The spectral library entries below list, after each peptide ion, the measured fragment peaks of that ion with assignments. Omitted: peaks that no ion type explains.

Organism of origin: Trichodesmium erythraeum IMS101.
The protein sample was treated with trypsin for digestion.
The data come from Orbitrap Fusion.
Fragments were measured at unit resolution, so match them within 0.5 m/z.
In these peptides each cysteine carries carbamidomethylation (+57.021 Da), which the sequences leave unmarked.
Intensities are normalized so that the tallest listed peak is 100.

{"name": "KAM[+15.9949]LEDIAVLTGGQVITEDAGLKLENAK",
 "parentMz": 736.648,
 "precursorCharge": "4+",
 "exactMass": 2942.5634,
 "Mz": [314.22,332.27,443.25,444.76,461.34,574.33,575.41,644.85,701.37,702.37,703.44,704.36,705.36,750.90,815.44,817.41,818.42,843.41,871.95,872.47,888.46,889.45,922.51,943.51,944.56,987.50,988.48,1058.54,1059.52,1187.58,1188.57,1288.61,1289.62,1401.69],
 "int": [11,10,20,9,10,17,8,18,29,26,11,38,14,11,9,39,18,10,18,43,100,50,15,21,12,69,39,21,15,17,16,48,39,22],
 "label": ["y_3-H2O","y_3","b_4-NH3 or y_4-H2O","b_8++","y_4","y_5","y_5 M+1","y_12++","y_13++","y_6","y_6 M+1","b_6","b_6 M+1","y_14++","y_7","b_7","b_7 M+1","y_16++","y_17++","y_8","b_8","b_8 M+1","y_18++","y_9","y_9 M+1","b_9","b_9 M+1","y_10","y_10 M+1","y_11","y_11 M+1","y_12","y_12 M+1","y_13"]}
Certainty: 0.99